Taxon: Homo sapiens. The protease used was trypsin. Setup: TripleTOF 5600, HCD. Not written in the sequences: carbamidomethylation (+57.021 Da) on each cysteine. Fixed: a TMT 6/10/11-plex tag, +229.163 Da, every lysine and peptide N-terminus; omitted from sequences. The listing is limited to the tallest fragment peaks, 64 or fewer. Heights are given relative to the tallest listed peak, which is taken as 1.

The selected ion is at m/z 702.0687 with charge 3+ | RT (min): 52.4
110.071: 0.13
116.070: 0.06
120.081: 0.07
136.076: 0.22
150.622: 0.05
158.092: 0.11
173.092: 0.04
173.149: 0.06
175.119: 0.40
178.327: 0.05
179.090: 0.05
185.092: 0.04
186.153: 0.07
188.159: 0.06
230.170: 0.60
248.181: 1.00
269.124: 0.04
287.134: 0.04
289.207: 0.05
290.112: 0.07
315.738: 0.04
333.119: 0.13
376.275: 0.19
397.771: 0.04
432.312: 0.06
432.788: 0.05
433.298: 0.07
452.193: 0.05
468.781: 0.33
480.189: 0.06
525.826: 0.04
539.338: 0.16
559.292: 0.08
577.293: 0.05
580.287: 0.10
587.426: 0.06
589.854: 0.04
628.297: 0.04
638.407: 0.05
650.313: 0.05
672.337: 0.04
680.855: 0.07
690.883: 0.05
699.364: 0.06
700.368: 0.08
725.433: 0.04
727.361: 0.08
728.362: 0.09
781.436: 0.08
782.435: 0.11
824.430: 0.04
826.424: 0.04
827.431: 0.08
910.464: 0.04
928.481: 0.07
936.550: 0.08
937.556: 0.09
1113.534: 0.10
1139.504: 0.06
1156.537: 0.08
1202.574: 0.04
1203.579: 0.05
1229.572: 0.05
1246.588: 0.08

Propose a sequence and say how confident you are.
KAYDLQSDSVYK 99%

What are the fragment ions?
imm. Y = 136.08; cleaved tag = 230.17; y1 = 376.28; b4²⁺ = 468.78; y2 = 539.34; b1 = 587.43; y3 = 638.41; y4 = 725.43; y6-NH3 = 910.46; b4 = 936.55; b4 M+1 = 937.56

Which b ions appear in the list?
b1 and b4.

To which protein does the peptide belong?
Nebulin (NEB, P20929), residues 4103 to 4114.

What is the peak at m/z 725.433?
The peak at m/z 725.433 is assigned to y4, which represents the last 4 residues (SVYK), charge 1+.

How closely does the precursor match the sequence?
The mass error is +1.1 ppm, as the calculated m/z is 702.0680.